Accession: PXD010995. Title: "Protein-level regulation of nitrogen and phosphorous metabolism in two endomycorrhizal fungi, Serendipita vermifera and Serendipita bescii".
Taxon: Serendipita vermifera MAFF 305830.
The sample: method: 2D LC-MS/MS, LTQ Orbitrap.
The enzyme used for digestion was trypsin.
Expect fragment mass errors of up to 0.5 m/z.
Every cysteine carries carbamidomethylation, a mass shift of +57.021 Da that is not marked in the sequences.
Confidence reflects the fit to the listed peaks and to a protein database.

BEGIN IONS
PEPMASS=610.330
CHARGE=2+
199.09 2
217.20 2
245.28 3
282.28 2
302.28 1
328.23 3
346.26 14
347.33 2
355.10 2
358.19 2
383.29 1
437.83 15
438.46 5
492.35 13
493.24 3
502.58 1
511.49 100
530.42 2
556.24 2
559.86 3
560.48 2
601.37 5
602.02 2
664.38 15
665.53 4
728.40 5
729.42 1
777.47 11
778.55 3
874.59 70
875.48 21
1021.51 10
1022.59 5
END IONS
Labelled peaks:
492.35	y4
664.38	y6 +GD
777.47	y7 +L
874.59	y8 +P
437.83	y8²⁺
1021.51	y9 +F
511.49	y9²⁺
559.86	y10²⁺ +P
346.26	b3 +TPF
556.24	b5 +PL
728.40	b7 +GD
328.23	b3-H2O
601.37	parent-H2O²⁺
493.24	y4+i
665.53	y6+i
729.42	b7+i
778.55	y7+i
875.48	y8+i
1022.59	y9+i
First choice: TPFPLGDGFIR
Posterior probability: 99%
Competing matches: none close
Modified residues: none; Calculated monoisotopic mass: 1218.6397 Da; Backbone bonds with an ion: 6 of 10; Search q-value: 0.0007; Source protein: Copper acquisition factor BIM1-like domain-containing protein (M408DRAFT_325468, A0A0C3BR11); Residues: 50-60; Organism: Serendipita vermifera; Precursor neutral mass: 1218.645 Da; Order taken from the database: G6-D7, G8-R11